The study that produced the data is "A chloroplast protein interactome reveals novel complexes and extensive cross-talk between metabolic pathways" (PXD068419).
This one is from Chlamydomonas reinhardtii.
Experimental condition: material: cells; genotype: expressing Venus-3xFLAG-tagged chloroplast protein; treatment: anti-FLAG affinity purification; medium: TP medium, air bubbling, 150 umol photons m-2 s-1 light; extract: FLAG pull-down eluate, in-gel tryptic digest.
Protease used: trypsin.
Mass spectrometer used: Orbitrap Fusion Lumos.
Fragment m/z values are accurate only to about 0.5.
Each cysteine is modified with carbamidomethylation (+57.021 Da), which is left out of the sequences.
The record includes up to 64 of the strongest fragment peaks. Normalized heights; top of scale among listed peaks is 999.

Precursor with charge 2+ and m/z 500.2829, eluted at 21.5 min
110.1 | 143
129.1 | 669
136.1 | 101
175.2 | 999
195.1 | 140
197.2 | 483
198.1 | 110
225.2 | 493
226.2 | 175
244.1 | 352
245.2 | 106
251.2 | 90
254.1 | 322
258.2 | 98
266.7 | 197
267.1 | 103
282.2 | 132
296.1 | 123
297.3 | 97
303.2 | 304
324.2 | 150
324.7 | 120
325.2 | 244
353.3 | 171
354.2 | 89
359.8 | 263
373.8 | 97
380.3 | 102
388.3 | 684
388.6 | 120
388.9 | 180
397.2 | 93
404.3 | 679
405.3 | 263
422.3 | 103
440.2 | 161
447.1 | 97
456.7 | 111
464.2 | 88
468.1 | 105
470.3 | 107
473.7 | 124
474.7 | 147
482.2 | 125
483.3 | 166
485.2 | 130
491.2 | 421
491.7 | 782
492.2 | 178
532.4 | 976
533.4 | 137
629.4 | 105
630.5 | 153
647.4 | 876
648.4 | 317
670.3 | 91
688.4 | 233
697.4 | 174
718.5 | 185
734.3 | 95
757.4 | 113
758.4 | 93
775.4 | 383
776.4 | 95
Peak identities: 175.2 is y1; 303.2 is y2; 404.3 is y3; 532.4 is y4; 266.7 is y4++; 647.4 is y5; 324.2 is y5++; 718.5 is y6; 359.8 is y6++; 775.4 is y7; 388.3 is y7++; 225.2 is b2; 282.2 is b3; 353.3 is b4; 468.1 is b5; 697.4 is b7; 629.4 is y5-H2O; 757.4 is y7-H2O; 197.2 is a2; 254.1 is a3; 491.2 is precursor-H2O++; 405.3 is y3 iso1; 533.4 is y4 iso1; 648.4 is y5 iso1; 776.4 is y7 iso1
Sequences that fit:
1. [-17.0265]-QLGADKTKR - very strong, 99%
Monoisotopic mass: 998.5509 Da
Share of listed intensity explained: 59%
Bond coverage: 7 of 8
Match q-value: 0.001
Protein: Ocp3 (OCP3, B0F9V8)
Order not shown by the fragments: Q1-L2